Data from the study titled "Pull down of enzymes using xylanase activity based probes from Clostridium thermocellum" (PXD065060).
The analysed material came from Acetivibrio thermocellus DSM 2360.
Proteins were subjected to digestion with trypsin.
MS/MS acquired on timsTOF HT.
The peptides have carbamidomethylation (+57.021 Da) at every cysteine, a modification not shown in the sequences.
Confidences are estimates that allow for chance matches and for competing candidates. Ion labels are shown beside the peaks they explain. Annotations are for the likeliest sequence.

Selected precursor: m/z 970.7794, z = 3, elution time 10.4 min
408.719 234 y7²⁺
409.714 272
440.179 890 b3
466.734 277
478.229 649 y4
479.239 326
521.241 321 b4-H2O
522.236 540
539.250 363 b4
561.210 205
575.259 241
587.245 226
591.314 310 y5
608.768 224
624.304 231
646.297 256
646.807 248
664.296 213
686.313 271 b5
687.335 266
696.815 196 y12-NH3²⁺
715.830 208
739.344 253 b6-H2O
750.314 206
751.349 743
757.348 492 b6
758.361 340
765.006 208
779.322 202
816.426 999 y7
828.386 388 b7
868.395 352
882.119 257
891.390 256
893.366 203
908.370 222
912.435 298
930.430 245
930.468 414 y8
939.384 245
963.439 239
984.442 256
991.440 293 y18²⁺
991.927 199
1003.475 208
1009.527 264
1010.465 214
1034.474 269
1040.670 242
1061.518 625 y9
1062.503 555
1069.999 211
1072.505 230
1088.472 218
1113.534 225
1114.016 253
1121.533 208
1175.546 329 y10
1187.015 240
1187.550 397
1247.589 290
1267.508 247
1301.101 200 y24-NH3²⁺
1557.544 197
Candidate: EYFVFAATGSEDIAYANMNPQIEAMK - 90%
Modified residues: none
Monoisotopic mass: 2909.3252 Da
Species: Acetivibrio thermocellus
Precursor neutral mass: 2909.316 Da
Stretches of unproven order: E1-F3, G9-A16, P20-Q21, E23-K26